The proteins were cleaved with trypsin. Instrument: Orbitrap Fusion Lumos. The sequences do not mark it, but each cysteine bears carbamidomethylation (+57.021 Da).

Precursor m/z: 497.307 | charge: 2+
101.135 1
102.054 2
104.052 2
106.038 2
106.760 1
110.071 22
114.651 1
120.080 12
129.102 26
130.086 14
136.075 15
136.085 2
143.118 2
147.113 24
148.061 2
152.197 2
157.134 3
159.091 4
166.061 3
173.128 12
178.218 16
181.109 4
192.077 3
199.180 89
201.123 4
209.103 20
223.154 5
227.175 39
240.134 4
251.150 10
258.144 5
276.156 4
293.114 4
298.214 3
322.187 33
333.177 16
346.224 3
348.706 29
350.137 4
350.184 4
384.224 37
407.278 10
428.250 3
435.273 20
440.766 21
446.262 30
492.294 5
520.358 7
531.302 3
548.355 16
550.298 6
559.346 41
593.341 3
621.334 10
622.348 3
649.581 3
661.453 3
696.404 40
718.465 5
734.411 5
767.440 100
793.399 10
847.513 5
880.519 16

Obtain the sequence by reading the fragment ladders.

From precursor m/z 497.307 and charge 2+, the neutral mass comes to 992.599 Da.

y ions: C-terminus first, starting mass water plus a proton (19.018):
y1 147.113: +128.095 = K
y2 276.156: +129.043 = E
y3 333.177: +57.021 = G
y4 446.262: +113.085 = L/I
y5 559.346: +113.084 = L/I
y6 696.404: +137.058 = H
y7 767.440: +71.036 = A
y8 880.519: +113.079 = L/I
Subtract the last y ion from the whole peptide (MH+): 113.09 = L/I

b series, reading in from the N-terminus, initial value a proton (1.007):
b2 227.175: +226.168 = tentatively L/I + L/I
b3 298.214: +71.039 = A
b4 435.273: +137.059 = H
b5 548.355: +113.082 = L/I
b7 718.465: +170.110 = a gap (could be A + V, or G + L/I, in either order)
b8 847.513: +129.048 = E
Mass difference, last b ion to MH+ minus H2O: 128.08 = K

matched_peptide = LLAHLLGEK; calculated_mass = 992.602 Da. The masses do not tell L from I, so that choice is not read from the ladders.

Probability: 99%
Fragment ions:
- 147.113: y1
- 276.156: y2
- 333.177: y3
- 446.262: y4
- 559.346: y5
- 696.404: y6
- 348.706: y6++
- 767.440: y7
- 384.224: y7++
- 880.519: y8
- 440.766: y8++
- 227.175: b2
- 298.214: b3
- 435.273: b4
- 548.355: b5
- 718.465: b7
- 847.513: b8
- 129.102: y1-H2O
- 130.086: y1-NH3
- 258.144: y2-H2O
- 428.250: y4-H2O
- 199.180: a2
- 407.278: a4
- 520.358: a5
- 181.109: internal-AH-CO
- 209.103: internal-AH
- 223.154: internal-HL-CO
- 251.150: internal-HL
- 322.187: internal-LAH
- 102.054: imm. E
- 110.071: imm. H